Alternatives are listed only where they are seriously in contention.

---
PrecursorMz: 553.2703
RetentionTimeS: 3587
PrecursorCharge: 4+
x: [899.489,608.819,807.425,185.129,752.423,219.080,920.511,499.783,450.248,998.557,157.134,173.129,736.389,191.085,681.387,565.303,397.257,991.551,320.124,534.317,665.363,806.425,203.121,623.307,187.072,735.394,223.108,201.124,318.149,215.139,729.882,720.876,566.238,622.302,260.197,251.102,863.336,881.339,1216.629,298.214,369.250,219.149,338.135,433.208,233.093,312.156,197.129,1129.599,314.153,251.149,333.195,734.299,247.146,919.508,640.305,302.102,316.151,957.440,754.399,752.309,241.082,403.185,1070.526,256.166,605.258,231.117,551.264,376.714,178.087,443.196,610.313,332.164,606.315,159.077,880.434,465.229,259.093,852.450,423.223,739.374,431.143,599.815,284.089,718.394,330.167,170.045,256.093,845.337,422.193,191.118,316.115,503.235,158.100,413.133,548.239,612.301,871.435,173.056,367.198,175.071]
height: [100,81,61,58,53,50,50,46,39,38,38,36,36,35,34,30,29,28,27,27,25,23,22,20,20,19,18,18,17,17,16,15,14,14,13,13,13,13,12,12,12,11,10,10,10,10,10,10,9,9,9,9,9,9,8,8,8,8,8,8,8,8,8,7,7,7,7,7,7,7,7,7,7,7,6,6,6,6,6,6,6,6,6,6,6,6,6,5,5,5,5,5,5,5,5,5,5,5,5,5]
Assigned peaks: y2 at 260.20 | y3 at 397.26 | y4 at 534.32 | y5 at 681.39 | y6 at 752.42 | y6^2 at 376.71 | y7 at 899.49 | y7^2 at 450.25 | y8 at 998.56 | y8^2 at 499.78 | y9 at 1129.60 | y9^2 at 565.30 | y10 at 1216.63 | y10^2 at 608.82 | y11^2 at 665.36 | y12^2 at 729.88 | y15^2 at 880.43 | b2 at 251.10 | b3 at 338.14 | b7 at 752.31 | y6-17 at 735.39 | y10-18^2 at 599.82 | y12-18^2 at 720.88 | b2-18 at 233.09 | b3-18 at 320.12 | b4-18 at 433.21 | b5-18 at 548.24 | b6-18 at 605.26 | b7-18 at 734.30 | b8-18 at 863.34 | a2 at 223.11 | int(GE-28) at 159.08 | int(DG) at 173.06 | int(SL-28) at 173.13 | int(SS) at 175.07 | int(GE) at 187.07 | int(SM-28) at 191.09 | int(SL) at 201.12 | int(MV-28) at 203.12 | int(SM) at 219.08 | int(VF-28) at 219.15 | int(MV) at 231.12 | int(EE-18) at 241.08 | int(VF) at 247.15 | int(HL) at 251.15 | int(EE) at 259.09 | int(DGE-18) at 284.09 | int(DGE) at 302.10 | int(ELS-18) at 312.16 | int(LSM-18) at 314.15 | int(GEE) at 316.12 | int(SLD) at 316.15 | int(SMV) at 318.15 | int(ELS) at 330.17 | int(LSM) at 332.16 | int(SSLD) at 403.19 | int(FHH) at 422.19 | int(DGEE) at 431.14 | int(FAFH) at 503.24
Ranked matches:
1) YSSLDGEELSMVFAFHHLK - 99%
PTMs: none
Elemental formula: C101H148N24O30S
Matched intensity: 65%
Bond coverage: 14 of 18
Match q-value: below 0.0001
Protein's organism: Photorhabdus laumondii
Order not shown by the fragments: Y1-S2, D5-E7, L18-K19

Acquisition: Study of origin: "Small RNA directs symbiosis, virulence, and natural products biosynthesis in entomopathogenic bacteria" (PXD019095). Species: Photorhabdus laumondii. Proteins were proteolysed with trypsin. Instrument: Q Exactive.